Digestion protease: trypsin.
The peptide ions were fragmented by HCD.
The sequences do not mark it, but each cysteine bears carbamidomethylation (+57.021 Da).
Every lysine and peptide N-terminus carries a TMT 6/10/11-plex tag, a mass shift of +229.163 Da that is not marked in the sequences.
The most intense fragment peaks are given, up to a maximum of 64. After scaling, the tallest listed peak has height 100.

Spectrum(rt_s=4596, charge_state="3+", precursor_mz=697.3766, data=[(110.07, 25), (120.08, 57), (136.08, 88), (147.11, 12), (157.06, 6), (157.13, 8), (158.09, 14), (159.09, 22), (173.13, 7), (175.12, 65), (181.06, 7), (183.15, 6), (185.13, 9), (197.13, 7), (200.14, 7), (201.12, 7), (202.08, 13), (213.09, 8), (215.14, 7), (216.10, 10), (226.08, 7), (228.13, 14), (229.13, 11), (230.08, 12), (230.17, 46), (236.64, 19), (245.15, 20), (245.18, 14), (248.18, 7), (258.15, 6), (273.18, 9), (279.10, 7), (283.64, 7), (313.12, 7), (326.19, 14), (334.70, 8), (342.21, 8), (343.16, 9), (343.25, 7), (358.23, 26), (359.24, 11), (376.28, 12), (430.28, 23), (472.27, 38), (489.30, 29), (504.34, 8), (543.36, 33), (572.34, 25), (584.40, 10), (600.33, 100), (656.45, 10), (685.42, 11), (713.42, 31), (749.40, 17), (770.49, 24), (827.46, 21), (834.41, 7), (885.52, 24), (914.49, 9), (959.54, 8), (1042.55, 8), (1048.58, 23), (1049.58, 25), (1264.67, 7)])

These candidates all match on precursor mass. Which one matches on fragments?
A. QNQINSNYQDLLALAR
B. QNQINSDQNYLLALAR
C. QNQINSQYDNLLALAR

Select C (QNQINSQYDNLLALAR). Matching the b and y ions to the spectrum gives 11 for A, 11 for B and 15 for C.

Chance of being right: 99%
Assignments: 600.33 b3, 136.08 imm. Y, 175.12 y1, 230.17 intact tag, 472.27 b2, 543.36 y5, 713.42 b4, 358.23 b1, 1049.58 y9 13C, 572.34 a3, 885.52 y8, 770.49 y7, 430.28 y4, 1048.58 y9, 827.46 b5, 158.09 y1-17, 228.13 internal IN, 202.08 internal NS, 230.08 internal DN, 229.13 y2-17, 359.24 y3, 685.42 a4, 656.45 y6, 216.10 internal SQ, 343.16 internal DNL, 914.49 b6, 185.13 internal LA, 342.21 y3-17, 1042.55 b7, 157.13 internal LA-28, 279.10 internal YD, 200.14 internal IN-28